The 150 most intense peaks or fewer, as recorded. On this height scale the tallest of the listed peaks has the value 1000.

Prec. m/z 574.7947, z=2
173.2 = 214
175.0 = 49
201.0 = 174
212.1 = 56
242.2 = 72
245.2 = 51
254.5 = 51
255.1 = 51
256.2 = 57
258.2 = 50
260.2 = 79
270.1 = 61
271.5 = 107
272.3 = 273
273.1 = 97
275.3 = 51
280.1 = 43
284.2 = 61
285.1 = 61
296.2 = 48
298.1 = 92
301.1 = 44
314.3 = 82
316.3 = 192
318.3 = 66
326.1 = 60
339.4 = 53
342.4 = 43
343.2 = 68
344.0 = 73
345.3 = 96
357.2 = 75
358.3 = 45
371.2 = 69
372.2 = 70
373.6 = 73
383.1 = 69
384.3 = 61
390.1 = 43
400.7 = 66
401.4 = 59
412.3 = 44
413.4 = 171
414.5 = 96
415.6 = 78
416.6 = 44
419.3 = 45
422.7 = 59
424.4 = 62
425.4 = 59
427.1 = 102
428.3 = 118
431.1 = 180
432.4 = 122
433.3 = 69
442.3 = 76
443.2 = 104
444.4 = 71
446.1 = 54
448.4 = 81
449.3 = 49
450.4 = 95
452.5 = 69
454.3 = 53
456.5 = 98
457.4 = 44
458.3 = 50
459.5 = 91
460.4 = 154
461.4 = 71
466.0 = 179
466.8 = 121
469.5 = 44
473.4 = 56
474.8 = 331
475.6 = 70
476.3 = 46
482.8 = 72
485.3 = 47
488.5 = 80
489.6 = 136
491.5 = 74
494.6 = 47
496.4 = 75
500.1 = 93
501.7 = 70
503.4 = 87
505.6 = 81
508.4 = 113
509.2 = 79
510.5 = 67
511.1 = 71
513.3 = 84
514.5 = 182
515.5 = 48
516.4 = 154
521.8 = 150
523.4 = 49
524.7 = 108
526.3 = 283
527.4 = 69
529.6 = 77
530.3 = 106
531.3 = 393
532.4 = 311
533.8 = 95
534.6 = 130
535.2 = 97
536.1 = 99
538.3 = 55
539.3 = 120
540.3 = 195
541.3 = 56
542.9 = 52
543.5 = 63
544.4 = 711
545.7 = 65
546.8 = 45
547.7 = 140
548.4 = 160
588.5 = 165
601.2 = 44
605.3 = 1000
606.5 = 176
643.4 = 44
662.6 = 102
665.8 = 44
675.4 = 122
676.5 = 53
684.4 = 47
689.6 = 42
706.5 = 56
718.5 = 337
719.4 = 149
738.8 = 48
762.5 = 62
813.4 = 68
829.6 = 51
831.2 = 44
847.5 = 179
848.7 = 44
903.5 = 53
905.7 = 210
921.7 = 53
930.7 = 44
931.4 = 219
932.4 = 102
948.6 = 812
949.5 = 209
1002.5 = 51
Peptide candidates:
1) TVTEIGDDK(+43.01)K (prob. 80%)
2) TVTEIGDDKK(+43.01) (prob. 10%)
The doubt is over which residue is modified.
Measured neutral mass: 1147.575 Da
Interpreted peaks for the leading candidate:
m/z 605.3: y5
m/z 948.6: y8
m/z 544.4: b5
m/z 531.3: y4-NH3
m/z 718.5: y6
m/z 474.8: y8++
m/z 526.3: b5-H2O
m/z 173.2: a2
m/z 949.5: y8 M+1
m/z 847.5: y7
m/z 606.5: y5 M+1
m/z 413.4: b4-H2O
m/z 548.4: y4
m/z 719.4: y6 M+1
m/z 530.3: y4-H2O
m/z 527.4: b5-H2O M+1
m/z 813.4: b8-H2O
m/z 318.3: y2
m/z 284.2: b3-H2O
m/z 1002.5: b9
m/z 848.7: y7 M+1

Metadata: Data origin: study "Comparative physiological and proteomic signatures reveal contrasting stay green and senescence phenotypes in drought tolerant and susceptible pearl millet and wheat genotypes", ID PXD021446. The study's record names Triticum aestivum and [Pennisetum] glaucum subsp. monodii. Experimental condition: extract: total protein, SDS-PAGE pre-fractionated, in-gel tryptic digest. The digesting enzyme was trypsin. The mass spectrometer used was LTQ Orbitrap Elite, with CID as the fragmentation method. Expect fragment mass errors of up to 0.5 m/z.